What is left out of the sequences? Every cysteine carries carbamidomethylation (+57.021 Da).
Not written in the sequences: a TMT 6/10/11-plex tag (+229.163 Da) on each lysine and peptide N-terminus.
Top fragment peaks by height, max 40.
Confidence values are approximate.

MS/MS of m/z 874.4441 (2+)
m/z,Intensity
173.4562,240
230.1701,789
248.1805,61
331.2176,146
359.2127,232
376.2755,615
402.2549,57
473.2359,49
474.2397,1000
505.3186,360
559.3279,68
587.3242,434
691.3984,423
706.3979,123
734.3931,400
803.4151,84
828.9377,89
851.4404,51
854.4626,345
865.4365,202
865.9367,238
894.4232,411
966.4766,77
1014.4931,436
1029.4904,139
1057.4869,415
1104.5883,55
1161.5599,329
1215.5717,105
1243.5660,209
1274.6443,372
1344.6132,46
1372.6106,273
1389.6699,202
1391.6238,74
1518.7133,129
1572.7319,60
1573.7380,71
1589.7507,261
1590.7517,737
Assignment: EDLFCYWEK (confident)
Formula: C76[13C]8H120N14[15N]2O22S | Mass error: +2.5 ppm | Bond coverage: 8 of 8 | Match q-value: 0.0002 | Source protein: Golgi-associated RAB2 interactor protein 3 (GARIN3, Q8TC56) | Observed mass: 1746.874 Da
Fragment annotation: 230.1701: intact tag | 331.2176: a1 | 359.2127: b1 | 376.2755: y1 | 474.2397: b2 | 505.3186: y2 | 559.3279: a3 | 587.3242: b3 | 691.3984: y3 | 706.3979: a4 | 734.3931: b4 | 854.4626: y4 | 865.4365: prec-18^2 | 865.9367: prec-17^2 | 894.4232: b5 | 1014.4931: y5 | 1029.4904: a6 | 1057.4869: b6 | 1161.5599: y6 | 1215.5717: a7 | 1243.5660: b7 | 1274.6443: y7 | 1344.6132: a8 | 1372.6106: b8 | 1389.6699: y8

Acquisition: Sample from Homo sapiens. The proteins had been digested by trypsin. Acquired on Orbitrap Fusion with HCD.